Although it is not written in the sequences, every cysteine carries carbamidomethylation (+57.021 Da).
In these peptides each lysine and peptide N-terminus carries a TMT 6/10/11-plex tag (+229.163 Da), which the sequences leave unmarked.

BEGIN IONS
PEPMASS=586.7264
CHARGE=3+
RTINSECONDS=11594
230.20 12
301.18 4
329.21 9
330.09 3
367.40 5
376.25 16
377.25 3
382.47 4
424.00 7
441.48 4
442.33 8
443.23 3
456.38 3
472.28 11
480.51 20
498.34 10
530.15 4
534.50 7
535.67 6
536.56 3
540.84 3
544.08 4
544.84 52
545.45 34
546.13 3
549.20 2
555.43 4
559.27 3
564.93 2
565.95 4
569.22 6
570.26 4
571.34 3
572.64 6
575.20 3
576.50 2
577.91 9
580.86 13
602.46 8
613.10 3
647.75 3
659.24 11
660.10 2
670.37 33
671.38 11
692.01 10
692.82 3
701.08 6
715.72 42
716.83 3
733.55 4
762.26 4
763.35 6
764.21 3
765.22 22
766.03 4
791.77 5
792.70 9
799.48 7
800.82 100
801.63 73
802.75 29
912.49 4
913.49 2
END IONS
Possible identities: {"VILDELLKK": "very likely", "VIIDELIKK": "long shot"}
The I/L forms fit the peaks equally well.
Modified residues: only the fixed ones
Error: -3.5 ppm
Explained intensity: 37%
Bond coverage: 8 of 8
Measured neutral mass: 1757.157 Da
Order not fixed by the main ion series: none
Interpreted peaks, taking the likeliest candidate: 301.18 (a1), 329.21 (b1), 376.25 (y1), 377.25 (y1 iso1), 442.33 (b2), 480.51 (y4^2), 544.84 (y5^2), 555.43 (b3), 580.86 (p-H2O^3), 602.46 (y6^2), 659.24 (y7^2), 670.37 (b4), 671.38 (b4 iso1), 692.01 (b8^2), 715.72 (y8^2), 733.55 (y2), 799.48 (b5), 912.49 (b6), 913.49 (b6 iso1)

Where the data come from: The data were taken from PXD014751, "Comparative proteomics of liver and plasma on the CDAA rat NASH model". Species sampled: Rattus norvegicus. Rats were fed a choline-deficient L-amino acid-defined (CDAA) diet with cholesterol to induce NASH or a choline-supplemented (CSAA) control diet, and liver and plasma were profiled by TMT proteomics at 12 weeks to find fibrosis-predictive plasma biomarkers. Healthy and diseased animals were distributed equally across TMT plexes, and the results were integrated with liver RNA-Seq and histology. Sample details: strain: Han Wistar (RjHan:WI); time: 12 weeks on diet; diet: CDAA and CSAA animals mixed in one TMT plex. The digesting enzyme was trypsin. Measured on Orbitrap Fusion Lumos (CID). The fragment scans are low resolution (about ±0.5 m/z).